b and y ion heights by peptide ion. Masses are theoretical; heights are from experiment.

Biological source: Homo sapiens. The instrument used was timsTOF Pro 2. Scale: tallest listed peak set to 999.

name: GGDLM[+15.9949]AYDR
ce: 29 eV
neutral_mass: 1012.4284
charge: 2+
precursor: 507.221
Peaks
MZ 524.246 INT 999 = y4+
MZ 671.282 INT 892 = y5+
MZ 453.209 INT 274 = y3+
MZ 230.077 INT 167 = b3+
MZ 290.146 INT 111 = y2+
MZ 784.366 INT 109 = y6+
MZ 490.197 INT 87 = b5+
MZ 561.234 INT 66 = b6+
MZ 343.161 INT 60 = b4+
MZ 724.297 INT 16 = b7+
MZ 899.393 INT 13 = y7+

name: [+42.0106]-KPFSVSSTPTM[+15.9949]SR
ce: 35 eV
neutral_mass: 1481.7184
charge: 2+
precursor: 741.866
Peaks
MZ 1068.499 INT 999 = y10+
MZ 882.399 INT 907 = y8+
MZ 973.499 INT 741 = b9+
MZ 775.398 INT 566 = b7+
MZ 981.467 INT 558 = y9+
MZ 415.234 INT 516 = b3+
MZ 502.266 INT 500 = b4+
MZ 601.334 INT 483 = b5+
MZ 708.334 INT 408 = y6+
MZ 510.234 INT 383 = y4+
MZ 876.446 INT 350 = b8+

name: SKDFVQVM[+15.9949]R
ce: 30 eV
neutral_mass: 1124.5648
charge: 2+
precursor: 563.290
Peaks
MZ 910.445 INT 999 = y7+
MZ 648.350 INT 619 = y5+
MZ 549.281 INT 581 = y4+
MZ 795.418 INT 469 = y6+
MZ 951.460 INT 408 = b8+
MZ 421.223 INT 338 = y3+
MZ 478.230 INT 281 = b4+
MZ 577.298 INT 258 = b5+
MZ 322.154 INT 216 = y2+
MZ 804.425 INT 117 = b7+
MZ 705.357 INT 56 = b6+
MZ 331.161 INT 47 = b3+